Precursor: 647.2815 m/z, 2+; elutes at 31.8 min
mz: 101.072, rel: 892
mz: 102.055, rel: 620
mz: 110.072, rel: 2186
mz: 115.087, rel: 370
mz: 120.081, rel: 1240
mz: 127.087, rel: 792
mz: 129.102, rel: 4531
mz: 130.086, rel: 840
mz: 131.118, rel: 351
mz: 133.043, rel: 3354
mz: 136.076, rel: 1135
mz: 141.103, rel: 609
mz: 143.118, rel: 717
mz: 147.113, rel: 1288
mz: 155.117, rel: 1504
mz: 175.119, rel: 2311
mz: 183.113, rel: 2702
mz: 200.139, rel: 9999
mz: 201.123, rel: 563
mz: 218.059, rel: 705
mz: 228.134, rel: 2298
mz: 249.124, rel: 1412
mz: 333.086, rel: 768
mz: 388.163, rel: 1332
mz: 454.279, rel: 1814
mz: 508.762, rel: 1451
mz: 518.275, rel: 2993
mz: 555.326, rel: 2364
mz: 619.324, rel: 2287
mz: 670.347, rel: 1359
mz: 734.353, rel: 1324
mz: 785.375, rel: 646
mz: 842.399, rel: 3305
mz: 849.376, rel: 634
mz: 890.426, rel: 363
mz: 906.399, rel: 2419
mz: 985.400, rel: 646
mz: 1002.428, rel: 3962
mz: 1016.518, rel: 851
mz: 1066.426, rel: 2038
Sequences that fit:
* NLC(+57.02)GDDTPM(+15.99)VR - almost certain, 99%
Mass error: -0.4 ppm | Explained intensity: 64% | Observed mass: 1292.548 Da
Identified fragments: immonium C(cam) (133.043) | y1 (175.119) | a2 (200.139) | b2 (228.134) | C(+57.02)GD internal (333.086) | b3 (388.163) | y4-64 (454.279) | y4 (518.275) | y5-64 (555.326) | y5 (619.324) | y6-64 (670.347) | y6 (734.353) | y7-64 (785.375) | y8-64 (842.399) | y7 (849.376) | y8 (906.399) | y9-64 (1002.428) | y9 (1066.426)

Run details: The sample is from Dreissena polymorpha. The peptides result from digestion with trypsin. Source instrument: Q Exactive.